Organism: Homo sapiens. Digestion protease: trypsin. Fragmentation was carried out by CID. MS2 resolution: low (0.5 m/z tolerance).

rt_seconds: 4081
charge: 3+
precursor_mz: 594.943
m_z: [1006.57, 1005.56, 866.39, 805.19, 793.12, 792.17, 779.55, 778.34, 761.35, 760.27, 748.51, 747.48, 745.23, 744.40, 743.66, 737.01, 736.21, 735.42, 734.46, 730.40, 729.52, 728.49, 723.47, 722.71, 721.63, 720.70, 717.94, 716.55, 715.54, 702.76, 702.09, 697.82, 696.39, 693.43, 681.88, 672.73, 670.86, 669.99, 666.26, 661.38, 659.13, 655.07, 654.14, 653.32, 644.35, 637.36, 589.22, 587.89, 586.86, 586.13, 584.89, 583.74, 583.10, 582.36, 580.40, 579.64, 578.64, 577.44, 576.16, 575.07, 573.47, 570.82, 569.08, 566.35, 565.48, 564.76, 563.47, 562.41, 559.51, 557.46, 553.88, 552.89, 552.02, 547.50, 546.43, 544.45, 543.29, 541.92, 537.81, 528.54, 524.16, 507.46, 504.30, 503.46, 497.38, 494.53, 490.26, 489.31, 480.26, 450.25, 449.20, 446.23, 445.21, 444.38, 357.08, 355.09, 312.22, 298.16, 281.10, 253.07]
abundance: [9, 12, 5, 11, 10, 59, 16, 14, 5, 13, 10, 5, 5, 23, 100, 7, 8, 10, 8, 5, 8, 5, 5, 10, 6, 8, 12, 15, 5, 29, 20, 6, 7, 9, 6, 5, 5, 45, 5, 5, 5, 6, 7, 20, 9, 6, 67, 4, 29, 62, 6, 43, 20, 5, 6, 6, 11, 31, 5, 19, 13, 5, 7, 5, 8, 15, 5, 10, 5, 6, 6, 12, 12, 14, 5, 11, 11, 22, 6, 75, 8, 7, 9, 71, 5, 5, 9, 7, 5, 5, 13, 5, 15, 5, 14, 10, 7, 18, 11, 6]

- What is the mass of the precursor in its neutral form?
  Neutral mass: 1781.807 Da; formula: (m/z − 1.00728) × 3.

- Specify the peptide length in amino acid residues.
  13 residues.

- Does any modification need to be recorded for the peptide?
  Yes, report carbamidomethylation on C1 and carbamidomethylation on C8.

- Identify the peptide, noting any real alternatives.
  C[Carbamidomethyl]HFFSVPC[Carbamidomethyl]WLHHR
ID confidence: 0.99
Other possibilities: n/a

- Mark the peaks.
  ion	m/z
y2	312.22
y3	449.20
y4	562.41
y5	748.51
y7	1005.56
y7++	503.46
y8++	552.89
y10++	669.99
y11++	743.66
y12+++	541.92
b2	298.16
b3	445.21
b6	778.34
b12++	805.19
precursor-H2O+++	589.22
b3 13C	446.23
y3 13C	450.25
y4 13C	563.47
y7 13C	1006.57